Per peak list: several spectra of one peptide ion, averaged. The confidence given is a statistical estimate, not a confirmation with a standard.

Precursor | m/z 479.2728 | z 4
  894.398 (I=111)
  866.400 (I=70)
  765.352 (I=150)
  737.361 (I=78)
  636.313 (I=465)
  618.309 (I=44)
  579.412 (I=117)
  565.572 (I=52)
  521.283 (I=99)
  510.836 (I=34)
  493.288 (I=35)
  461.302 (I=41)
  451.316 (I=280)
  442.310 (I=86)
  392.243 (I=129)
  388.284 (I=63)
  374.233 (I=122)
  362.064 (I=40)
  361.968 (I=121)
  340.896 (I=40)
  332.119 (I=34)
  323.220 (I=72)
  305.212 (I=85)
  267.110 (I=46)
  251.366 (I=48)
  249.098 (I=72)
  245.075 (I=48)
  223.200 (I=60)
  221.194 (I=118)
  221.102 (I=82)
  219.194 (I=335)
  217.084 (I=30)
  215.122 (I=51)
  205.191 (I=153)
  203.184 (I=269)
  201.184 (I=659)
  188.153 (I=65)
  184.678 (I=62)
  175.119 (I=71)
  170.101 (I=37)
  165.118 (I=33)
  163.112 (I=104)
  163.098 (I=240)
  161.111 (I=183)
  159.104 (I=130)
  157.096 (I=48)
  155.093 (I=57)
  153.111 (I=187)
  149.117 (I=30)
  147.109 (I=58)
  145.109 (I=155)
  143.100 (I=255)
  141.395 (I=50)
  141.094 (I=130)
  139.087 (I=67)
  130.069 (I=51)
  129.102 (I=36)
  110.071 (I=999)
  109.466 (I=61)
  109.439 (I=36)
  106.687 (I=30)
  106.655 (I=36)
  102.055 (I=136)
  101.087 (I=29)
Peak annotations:
  102.055 imm E
  110.071 imm H
  305.212 whole tag
  340.896 y3^3+
  392.243 b1
  442.310 y2^2+
  451.316 y1
  493.288 a2
  510.836 y3^2+
  521.283 b2
  636.313 b3
  737.361 a4
  765.352 b4
  866.400 a5
  894.398 b5
Assignment: (+304.21)-SEDEEHK(+304.21)K(+304.21)
Chance of being right: 99%
Modified residues: an iTRAQ 8-plex tag on the N-terminus, an iTRAQ 8-plex tag on K7 and an iTRAQ 8-plex tag on K8; Monoisotopic mass: 1913.0622 Da; Explained intensity: 36%

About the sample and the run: Sample species: Arabidopsis thaliana. For these spectra the fragmentation method was HCD.